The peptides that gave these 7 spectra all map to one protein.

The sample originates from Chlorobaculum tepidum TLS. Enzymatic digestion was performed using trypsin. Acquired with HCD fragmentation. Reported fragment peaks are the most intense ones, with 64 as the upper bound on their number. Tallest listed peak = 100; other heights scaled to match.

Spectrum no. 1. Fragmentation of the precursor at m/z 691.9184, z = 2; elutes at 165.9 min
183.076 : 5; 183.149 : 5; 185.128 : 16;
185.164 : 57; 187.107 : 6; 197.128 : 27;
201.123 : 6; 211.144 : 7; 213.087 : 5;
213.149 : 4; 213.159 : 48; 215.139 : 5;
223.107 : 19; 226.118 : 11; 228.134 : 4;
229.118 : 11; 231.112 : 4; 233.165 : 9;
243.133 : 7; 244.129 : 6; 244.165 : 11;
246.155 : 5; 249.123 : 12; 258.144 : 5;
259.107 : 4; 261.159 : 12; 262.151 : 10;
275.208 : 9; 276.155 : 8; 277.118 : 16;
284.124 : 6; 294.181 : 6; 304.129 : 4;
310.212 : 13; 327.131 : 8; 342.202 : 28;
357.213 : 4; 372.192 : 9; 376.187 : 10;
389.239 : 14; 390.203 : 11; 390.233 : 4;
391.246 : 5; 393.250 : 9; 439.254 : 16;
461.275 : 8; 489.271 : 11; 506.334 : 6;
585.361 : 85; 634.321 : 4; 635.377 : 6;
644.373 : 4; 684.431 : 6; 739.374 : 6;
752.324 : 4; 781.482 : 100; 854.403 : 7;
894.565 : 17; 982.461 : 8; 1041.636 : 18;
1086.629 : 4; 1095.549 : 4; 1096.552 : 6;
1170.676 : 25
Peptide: LVEFLPVPVIEK (99%)
Labelled peaks:
276.155,y2
389.239,y3
585.361,y5
684.431,y6
781.482,y7
391.246,y7++
894.565,y8
1041.636,y9
1170.676,y10
635.377,y11++
213.159,b2
342.202,b3
489.271,b4
258.144,y2-H2O
185.164,a2
461.275,a4
183.149,internal LP-CO
197.128,internal PV
201.123,internal VE-CO
211.144,internal LP
215.139,internal IE-CO
229.118,internal VE
233.165,internal FL-CO
243.133,internal IE
249.123,internal EF-CO
259.107,internal EF-H2O
261.159,internal FL
277.118,internal EF
294.181,internal PVP
310.212,internal LPV
372.192,internal EFL-H2O
376.187,internal VEF
390.203,internal EFL
393.250,internal PVPV
439.254,internal PVIE
506.334,internal PVPVI

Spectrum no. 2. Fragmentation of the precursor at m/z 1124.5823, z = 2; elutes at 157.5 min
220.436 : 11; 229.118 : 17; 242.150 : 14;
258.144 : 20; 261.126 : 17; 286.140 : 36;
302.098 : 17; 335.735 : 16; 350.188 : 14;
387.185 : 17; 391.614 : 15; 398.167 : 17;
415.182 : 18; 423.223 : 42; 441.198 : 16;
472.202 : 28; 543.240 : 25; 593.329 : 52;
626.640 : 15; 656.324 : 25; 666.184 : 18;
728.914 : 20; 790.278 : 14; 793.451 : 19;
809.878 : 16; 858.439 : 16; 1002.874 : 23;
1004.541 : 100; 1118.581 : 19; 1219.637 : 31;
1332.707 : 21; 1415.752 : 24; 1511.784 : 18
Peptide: LDGEVAALM(ox)LTNPNTVGIFEK (99%)
Labelled peaks:
423.223,y3
593.329,y5
793.451,y7
1004.541,y9
1118.581,y10
1219.637,y11
1332.707,y12
229.118,b2
286.140,b3
415.182,b4
656.324,b7
1415.752,y13-CH4SO
258.144,a3
387.185,a4
242.150,internal VAA
261.126,internal LM(ox)
302.098,internal DGE

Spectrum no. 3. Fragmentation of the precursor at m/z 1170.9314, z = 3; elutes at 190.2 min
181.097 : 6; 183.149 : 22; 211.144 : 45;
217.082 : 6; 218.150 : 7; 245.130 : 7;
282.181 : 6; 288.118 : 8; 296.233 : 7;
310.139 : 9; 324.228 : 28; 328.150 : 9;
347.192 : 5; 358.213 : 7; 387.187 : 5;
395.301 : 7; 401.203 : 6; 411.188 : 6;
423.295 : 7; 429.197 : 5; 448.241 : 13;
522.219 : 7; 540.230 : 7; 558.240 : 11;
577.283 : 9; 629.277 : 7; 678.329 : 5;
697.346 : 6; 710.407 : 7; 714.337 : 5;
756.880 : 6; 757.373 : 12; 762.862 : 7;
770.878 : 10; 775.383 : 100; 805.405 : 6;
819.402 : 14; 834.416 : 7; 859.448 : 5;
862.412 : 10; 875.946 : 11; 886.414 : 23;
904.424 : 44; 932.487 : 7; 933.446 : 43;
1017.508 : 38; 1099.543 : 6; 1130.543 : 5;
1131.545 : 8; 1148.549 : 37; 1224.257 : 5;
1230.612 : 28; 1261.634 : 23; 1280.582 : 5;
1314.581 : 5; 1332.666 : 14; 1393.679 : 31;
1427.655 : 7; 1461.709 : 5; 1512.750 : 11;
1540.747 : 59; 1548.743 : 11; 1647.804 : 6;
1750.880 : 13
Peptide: LLDYGYHAPTVYFPLIVSEALMIEPTETEAK (99%)
Labelled peaks:
218.150,y2
347.192,y3
448.241,y4
577.283,y5
678.329,y6
775.383,y7
904.424,y8
1017.508,y9
1148.549,y10
1261.634,y11
1332.666,y12
1461.709,y13
1548.743,y14
1647.804,y15
862.412,b7
933.446,b8
1131.545,b10
1230.612,b11
1393.679,b12
697.346,b12++
1540.747,b13
770.878,b13++
819.402,b14++
1750.880,b15
875.946,b15++
932.487,b16++
757.373,y7-H2O
886.414,y8-H2O
1130.543,y10-H2O
834.416,a7
1512.750,a13
183.149,internal PL-CO
211.144,internal PL
217.082,internal SE
245.130,internal FP
288.118,internal SEA
310.139,internal EPT-H2O
324.228,internal PLI
328.150,internal EPT
358.213,internal FPL
387.187,internal VSEA
401.203,internal SEAL
423.295,internal PLIV
429.197,internal PTET
558.240,internal PTETE
629.277,internal PTETEA

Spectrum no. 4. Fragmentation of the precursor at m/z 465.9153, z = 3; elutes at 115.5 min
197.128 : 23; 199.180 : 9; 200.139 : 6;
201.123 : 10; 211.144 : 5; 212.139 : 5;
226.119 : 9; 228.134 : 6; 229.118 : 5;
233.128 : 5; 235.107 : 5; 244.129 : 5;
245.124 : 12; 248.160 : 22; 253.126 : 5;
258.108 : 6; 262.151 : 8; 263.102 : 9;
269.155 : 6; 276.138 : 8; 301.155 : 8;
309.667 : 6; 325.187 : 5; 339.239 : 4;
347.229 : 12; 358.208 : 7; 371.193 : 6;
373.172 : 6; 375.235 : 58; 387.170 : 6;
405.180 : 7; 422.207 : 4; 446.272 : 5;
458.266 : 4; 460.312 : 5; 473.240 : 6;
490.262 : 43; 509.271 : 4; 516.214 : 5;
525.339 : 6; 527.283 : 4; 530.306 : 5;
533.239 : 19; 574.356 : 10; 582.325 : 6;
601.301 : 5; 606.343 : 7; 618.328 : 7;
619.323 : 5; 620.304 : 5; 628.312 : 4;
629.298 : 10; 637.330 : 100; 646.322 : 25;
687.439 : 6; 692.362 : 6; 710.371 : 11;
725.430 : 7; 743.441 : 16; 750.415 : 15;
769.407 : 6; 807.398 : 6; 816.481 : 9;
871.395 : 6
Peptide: M(ox)KEQLIFDLSR (99%)
Labelled peaks:
262.151,y2
375.235,y3
490.262,y4
637.330,y5
750.415,y6
276.138,b2
405.180,b3
533.239,b4
646.322,b5
245.124,y2-NH3
358.208,y3-NH3
473.240,y4-NH3
619.323,y5-H2O
620.304,y5-NH3
212.139,b2-CH4SO
387.170,b3-H2O
516.214,b4-NH3
582.325,b5-CH4SO
628.312,b5-H2O
629.298,b5-NH3
618.328,a5
201.123,internal LS
229.118,internal DL
235.107,internal FD-CO
258.108,internal EQ
263.102,internal FD
371.193,internal EQL

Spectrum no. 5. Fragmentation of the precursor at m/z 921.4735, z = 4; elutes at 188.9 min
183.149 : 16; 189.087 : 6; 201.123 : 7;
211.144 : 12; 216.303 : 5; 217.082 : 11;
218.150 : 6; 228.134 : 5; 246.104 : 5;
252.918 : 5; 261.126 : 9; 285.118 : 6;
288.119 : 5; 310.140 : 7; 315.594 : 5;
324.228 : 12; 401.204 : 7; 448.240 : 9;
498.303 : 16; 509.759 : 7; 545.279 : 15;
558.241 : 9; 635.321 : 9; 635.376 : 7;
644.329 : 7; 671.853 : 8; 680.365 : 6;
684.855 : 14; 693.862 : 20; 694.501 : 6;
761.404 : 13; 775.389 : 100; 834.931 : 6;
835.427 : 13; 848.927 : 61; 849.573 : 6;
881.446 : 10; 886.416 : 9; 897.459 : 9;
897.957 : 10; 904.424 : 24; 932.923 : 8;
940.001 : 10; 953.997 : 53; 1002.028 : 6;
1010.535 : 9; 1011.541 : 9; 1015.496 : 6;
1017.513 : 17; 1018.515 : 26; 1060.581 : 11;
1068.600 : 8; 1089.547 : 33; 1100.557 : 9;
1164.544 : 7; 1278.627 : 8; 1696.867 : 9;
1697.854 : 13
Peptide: RLLDYGYHAPTVYFPLIVSEALM(ox)IEPTETEAK (99%)
Labelled peaks:
218.150,y2
448.240,y4
775.389,y7
904.424,y8
1017.513,y9
1164.544,y10
498.303,b4
881.446,b7
1018.515,b8
509.759,b8++
1089.547,b9
545.279,b9++
644.329,b11++
693.862,b12++
1696.867,b14
848.927,b14++
897.459,b15++
953.997,b16++
1010.535,b17++
201.123,y2-NH3
886.416,y8-H2O
635.321,b11-H2O++
684.855,b12-H2O++
1002.028,b17-NH3++
183.149,internal PL-CO
189.087,internal SE-CO
211.144,internal PL
217.082,internal SE
261.126,internal LM(ox)
288.119,internal SEA
324.228,internal PLI
401.204,internal SEAL
558.241,internal PTETE
897.957,b15++ isotope

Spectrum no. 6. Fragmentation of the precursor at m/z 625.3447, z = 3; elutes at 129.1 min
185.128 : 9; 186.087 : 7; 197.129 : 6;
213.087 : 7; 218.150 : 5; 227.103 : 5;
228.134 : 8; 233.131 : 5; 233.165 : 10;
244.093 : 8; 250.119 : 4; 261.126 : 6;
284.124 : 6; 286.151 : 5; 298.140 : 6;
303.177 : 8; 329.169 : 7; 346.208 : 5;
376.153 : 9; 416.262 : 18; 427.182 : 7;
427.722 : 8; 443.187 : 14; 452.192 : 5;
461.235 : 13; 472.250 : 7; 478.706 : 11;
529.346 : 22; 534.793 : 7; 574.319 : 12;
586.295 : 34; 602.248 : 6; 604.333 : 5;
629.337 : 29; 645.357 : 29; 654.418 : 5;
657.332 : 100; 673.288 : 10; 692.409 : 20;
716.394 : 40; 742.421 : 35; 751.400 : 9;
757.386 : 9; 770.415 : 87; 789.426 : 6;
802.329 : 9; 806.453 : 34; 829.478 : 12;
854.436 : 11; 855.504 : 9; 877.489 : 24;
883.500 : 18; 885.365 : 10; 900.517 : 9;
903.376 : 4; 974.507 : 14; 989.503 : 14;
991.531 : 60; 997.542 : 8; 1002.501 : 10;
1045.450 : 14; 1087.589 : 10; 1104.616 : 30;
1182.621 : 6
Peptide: RVSENAIINANYLLQR (99%)
Labelled peaks:
303.177,y2
416.262,y3
529.346,y4
692.409,y5
806.453,y6
877.489,y7
991.531,y8
1104.616,y9
472.250,b4
586.295,b5
657.332,b6
329.169,b6++
770.415,b7
883.500,b8
997.542,b9
534.793,b10++
1182.621,b11
286.151,y2-NH3
789.426,y6-NH3
974.507,y8-NH3
1087.589,y9-NH3
629.337,a6
742.421,a7
855.504,a8
185.128,internal AI
186.087,internal NA
228.134,internal IN
244.093,internal EN

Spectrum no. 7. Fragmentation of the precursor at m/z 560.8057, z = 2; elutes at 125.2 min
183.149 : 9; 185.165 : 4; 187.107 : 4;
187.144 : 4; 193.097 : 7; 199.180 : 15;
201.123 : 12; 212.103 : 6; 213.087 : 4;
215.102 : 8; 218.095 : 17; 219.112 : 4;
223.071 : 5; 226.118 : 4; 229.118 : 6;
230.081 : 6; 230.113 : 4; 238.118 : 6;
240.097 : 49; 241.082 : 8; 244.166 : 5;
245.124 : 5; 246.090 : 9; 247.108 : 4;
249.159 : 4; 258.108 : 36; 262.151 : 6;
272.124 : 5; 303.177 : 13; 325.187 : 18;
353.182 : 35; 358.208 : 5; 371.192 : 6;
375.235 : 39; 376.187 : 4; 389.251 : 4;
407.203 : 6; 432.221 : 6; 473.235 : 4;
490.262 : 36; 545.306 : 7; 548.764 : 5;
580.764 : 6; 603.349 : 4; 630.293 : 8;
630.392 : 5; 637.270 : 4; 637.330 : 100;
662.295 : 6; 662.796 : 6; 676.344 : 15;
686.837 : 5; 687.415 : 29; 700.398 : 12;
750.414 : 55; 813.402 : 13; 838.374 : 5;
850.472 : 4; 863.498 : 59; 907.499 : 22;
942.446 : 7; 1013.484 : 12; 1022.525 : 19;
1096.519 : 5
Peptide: EQLIFDLSR (99%)
Labelled peaks:
262.151,y2
375.235,y3
490.262,y4
637.330,y5
750.414,y6
863.498,y7
258.108,b2
371.192,b3
245.124,y2-NH3
358.208,y3-NH3
473.235,y4-NH3
240.097,b2-H2O
241.082,b2-NH3
353.182,b3-H2O
230.113,a2
201.123,internal LS
229.118,internal DL
376.187,internal IFD

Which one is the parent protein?
Probable glycine dehydrogenase (decarboxylating) subunit 2 (gcvPB, Q8KAN3).

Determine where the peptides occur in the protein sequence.
MKEQLIFDLSR (1-11), EQLIFDLSR (3-11), LDGEVAALMLTNPNTVGIFEK (203-223), LVEFLPVPVIEK (291-302), RVSENAIINANYLLQR (351-366), RLLDYGYHAPTVYFPLIVSEALMIEPTETEAK (404-435), LLDYGYHAPTVYFPLIVSEALMIEPTETEAK (405-435).

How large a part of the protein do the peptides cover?
Of the 486 residues in the protein, the peptides cover 92, or 19%.